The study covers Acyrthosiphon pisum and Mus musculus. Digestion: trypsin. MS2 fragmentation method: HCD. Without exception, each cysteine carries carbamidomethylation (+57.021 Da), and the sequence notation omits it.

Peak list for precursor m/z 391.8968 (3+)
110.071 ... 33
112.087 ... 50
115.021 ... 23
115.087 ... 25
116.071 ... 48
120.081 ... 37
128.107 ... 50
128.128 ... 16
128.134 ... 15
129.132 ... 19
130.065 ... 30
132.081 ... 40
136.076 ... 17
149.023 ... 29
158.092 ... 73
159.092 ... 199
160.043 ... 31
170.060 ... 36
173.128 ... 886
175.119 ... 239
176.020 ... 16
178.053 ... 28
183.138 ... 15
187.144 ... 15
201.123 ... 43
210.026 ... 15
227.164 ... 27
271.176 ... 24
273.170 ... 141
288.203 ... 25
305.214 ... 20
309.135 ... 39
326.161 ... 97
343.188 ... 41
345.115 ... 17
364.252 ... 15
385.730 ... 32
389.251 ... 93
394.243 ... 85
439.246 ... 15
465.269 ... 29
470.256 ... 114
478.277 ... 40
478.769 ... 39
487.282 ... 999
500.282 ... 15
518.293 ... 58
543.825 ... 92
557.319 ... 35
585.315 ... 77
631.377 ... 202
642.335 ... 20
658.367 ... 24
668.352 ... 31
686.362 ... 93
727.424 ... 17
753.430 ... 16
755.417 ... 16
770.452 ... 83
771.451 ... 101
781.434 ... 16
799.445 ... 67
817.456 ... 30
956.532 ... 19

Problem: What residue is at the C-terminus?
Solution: The residue is arginine (R).

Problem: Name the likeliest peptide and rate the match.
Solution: SLWRLETLR
Probability correct: 99%

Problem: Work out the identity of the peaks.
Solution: 112.087: Imm-R-NH3, 158.092: y1-NH3+, 159.092: Imm-W, 173.128: a2+, 175.119: y1+, 201.123: b2+, 271.176: y2-NH3+, 288.203: y2+, 343.188: internal WR, 385.730: y6-NH3++, 389.251: y3+, 394.243: y6++, 478.277: y7-H2O++, 478.769: y7-NH3++, 487.282: y7++, 500.282: b8++, 518.293: y4+, 543.825: y8++, 585.315: internal WRLE, 631.377: y5+, 770.452: y6-NH3+, 956.532: y7-NH3+

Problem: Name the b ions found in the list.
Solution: b2 and b8.

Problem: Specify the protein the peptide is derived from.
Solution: Ryanodine receptor 2 (Ryr2, E9Q401, Mus musculus), residues 273 to 281.

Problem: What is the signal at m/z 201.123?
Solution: You are looking at b2+ at m/z 201.123, which corresponds to the first 2 residues (SL), charge 1+.

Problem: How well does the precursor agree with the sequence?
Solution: m/z calculated: 391.8961. Resulting error: +1.7 ppm.